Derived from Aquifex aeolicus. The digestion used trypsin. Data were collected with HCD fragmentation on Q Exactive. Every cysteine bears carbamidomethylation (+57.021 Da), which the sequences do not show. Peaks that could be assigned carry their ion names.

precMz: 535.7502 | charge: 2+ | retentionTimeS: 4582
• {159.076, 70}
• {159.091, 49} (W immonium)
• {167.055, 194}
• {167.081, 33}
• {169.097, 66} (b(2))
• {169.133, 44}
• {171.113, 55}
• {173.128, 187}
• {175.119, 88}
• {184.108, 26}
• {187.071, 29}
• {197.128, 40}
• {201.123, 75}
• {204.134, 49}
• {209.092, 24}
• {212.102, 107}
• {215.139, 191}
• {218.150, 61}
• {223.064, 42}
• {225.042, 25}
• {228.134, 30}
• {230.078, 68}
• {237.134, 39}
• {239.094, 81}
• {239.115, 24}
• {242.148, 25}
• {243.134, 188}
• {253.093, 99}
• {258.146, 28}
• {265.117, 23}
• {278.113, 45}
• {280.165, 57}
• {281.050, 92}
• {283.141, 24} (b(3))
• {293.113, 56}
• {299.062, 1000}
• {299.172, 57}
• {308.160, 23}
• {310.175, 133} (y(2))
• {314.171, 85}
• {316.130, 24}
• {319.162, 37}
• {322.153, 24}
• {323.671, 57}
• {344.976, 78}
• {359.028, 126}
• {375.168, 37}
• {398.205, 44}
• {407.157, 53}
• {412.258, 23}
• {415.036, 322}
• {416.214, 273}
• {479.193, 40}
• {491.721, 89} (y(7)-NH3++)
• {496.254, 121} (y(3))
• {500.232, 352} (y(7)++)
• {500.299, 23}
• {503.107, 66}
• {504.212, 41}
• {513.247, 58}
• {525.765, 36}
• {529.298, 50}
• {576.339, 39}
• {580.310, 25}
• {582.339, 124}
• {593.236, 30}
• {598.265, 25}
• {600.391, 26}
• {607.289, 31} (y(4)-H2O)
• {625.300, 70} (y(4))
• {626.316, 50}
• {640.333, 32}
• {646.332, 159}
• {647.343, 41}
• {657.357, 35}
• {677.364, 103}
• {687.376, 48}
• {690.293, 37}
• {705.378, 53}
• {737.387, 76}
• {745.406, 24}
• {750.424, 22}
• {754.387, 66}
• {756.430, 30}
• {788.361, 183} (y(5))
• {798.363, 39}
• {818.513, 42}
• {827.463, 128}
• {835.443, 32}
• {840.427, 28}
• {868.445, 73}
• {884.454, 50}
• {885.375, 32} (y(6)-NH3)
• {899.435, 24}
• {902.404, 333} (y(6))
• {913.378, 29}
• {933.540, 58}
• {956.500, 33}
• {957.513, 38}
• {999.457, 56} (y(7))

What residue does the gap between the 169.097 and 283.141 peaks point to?
Subtraction gives 114.044, which matches the residue mass of asparagine (N) (114.043).

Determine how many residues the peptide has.
Residues: 8.

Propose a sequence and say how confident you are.
- APNYEWYK	very strong, 99%

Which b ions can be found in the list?
b2 and b3.

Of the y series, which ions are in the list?
y2, y3, y4, y5, y6 and y7.

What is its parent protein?
DUF505 domain-containing protein (aq_752, O66955), residues 453 to 460.